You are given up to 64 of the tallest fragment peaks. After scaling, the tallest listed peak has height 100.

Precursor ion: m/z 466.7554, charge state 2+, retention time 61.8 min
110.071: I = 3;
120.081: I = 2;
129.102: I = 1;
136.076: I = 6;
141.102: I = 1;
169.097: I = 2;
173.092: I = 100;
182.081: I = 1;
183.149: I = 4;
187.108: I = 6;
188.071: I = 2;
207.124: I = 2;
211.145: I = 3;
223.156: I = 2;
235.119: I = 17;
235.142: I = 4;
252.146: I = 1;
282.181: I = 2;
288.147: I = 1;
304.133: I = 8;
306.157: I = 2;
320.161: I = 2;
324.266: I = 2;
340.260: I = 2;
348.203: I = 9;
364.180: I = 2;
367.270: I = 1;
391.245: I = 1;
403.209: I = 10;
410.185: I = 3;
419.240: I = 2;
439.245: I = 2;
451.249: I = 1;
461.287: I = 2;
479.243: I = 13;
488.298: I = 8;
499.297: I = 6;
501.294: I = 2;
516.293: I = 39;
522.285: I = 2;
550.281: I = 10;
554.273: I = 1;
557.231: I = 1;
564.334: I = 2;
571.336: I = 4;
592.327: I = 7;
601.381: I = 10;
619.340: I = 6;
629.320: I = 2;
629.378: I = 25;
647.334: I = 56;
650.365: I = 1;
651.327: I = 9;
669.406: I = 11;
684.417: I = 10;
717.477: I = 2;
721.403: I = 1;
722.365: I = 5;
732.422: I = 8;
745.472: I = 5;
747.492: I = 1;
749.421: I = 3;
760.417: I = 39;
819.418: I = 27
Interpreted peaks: 173.09 -> y2, 304.13 -> y3, 554.27 -> y5, 651.33 -> y6, 722.37 -> y7, 819.42 -> y8, 211.15 -> b2, 282.18 -> b3, 516.29 -> b5, 629.38 -> b6, 760.42 -> b7, 183.15 -> a2, 488.30 -> a5, 601.38 -> a6, 732.42 -> a7, 141.10 -> int. PA-CO, 169.10 -> int. PA, 207.12 -> int. PH-CO, 235.12 -> int. PH, 306.16 -> int. APH, 348.20 -> int. PHI, 403.21 -> int. PAPH, 419.24 -> int. APHI, 479.24 -> int. PHIM, 647.33 -> int. PAPHIM, 110.07 -> imm. H
ID: LPAPHIMPG, probability 0.99
Molecular formula: C43H69N11O10S; Theoretical neutral mass: 931.4950 Da; Mass error: +1.4 ppm; Protein: Golgi reassembly-stacking protein 2 (GORASP2, Q9H8Y8); Species: Homo sapiens; Observed mass: 931.496 Da; Residues whose order the peaks leave open: P8-G9

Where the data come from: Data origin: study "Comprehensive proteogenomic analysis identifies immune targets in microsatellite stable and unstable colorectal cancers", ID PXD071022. Sample organism: Homo sapiens. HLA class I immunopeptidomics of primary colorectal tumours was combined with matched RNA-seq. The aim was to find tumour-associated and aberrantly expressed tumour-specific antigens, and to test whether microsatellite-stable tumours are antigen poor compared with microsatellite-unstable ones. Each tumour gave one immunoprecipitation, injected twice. Sample details: material: primary tumor tissue (colon); clinical group: colorectal adenocarcinoma; extract: HLA class I peptides (W6/32 immunoprecipitation). Keep in mind that nobody digested this sample with a protease before measuring it. The instrument in this experiment was Orbitrap Ascend.